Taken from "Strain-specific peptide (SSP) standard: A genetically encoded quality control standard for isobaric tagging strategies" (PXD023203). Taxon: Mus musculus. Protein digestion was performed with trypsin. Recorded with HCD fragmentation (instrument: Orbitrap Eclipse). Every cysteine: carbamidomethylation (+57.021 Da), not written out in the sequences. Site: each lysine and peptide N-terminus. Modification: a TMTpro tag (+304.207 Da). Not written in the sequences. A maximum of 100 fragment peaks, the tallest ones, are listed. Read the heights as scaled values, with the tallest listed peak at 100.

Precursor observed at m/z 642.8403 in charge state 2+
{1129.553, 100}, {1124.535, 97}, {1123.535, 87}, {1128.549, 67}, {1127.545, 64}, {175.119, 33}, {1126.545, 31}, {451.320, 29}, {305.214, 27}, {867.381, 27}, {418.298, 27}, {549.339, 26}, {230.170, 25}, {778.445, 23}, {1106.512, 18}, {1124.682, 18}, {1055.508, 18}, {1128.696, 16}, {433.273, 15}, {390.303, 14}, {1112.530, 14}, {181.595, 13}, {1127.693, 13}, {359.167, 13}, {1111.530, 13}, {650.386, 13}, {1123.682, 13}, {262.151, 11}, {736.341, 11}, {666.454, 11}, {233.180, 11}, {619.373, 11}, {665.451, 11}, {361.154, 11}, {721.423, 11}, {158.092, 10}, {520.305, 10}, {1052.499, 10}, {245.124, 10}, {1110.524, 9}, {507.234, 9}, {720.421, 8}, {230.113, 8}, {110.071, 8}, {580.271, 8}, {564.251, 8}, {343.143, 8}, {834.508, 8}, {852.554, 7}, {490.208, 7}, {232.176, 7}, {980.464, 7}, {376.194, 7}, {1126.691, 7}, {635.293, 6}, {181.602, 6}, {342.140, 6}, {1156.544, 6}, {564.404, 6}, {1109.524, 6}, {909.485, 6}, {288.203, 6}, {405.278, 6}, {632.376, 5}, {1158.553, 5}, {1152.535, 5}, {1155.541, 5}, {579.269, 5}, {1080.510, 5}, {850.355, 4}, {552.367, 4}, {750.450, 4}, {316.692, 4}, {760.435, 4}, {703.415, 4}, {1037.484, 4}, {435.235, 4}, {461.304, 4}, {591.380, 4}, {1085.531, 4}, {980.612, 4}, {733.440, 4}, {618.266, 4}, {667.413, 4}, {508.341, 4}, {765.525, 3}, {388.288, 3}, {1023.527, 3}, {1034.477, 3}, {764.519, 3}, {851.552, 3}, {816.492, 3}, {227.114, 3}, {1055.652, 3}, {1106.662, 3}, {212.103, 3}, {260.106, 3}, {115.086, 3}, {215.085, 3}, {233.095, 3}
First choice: LMTQMNSR 0.99
Mods: only the fixed ones
Elemental formula: C46[13C]7H94N14[15N]2O16S2
Precursor error: +0.8 ppm
Backbone bonds with an ion: 7 of 7
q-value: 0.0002
Order taken from the database: none
Ions assigned: 175.119 = y1+, 305.214 = whole tag, 867.381 = y7+, 418.298 = b1+, 549.339 = b2+, 778.445 = b4+, 390.303 = a1+, 359.167 = y3-NH3+, 650.386 = b3+, 262.151 = y2+, 736.341 = y6+, 361.154 = int MTQ, 158.092 = y1-NH3+, 245.124 = y2-NH3+, 507.234 = y4+, 343.143 = int MTQ-H2O, 490.208 = y4-NH3+, 376.194 = y3+, 635.293 = y5+, 909.485 = b5+, 632.376 = b3-H2O+, 850.355 = y7-NH3+, 750.450 = a4+, 760.435 = b4-H2O+, 618.266 = y5-NH3+, 1023.527 = b6+